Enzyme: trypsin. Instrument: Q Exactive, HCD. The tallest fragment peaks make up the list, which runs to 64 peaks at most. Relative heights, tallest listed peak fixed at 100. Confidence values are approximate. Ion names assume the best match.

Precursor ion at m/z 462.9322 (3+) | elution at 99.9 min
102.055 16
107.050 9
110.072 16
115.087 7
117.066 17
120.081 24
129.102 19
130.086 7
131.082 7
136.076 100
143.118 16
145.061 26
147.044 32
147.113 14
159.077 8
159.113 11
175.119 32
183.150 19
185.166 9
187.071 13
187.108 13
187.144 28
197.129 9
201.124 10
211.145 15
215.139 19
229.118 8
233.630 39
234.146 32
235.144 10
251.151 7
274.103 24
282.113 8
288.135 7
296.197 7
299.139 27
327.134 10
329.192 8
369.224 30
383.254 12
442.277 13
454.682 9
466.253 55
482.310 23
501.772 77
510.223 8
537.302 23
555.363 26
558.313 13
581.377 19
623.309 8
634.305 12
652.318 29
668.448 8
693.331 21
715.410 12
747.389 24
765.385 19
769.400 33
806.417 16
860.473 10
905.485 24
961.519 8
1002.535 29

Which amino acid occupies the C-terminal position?
Arginine, i.e. R.

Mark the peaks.
- y1, 175.119
- y3, 369.224
- b9, 905.485
- y4, 482.310
- b7, 693.331
- y5, 581.377
- immonium H, 110.072
- b8, 806.417
- b11^2, 558.313
- b2, 251.151

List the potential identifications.
IHGDNVGLVLPPR (0.99)

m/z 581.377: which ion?
m/z 581.377 corresponds to y5, i.e. the last 5 residues (VLPPR), charge 1+.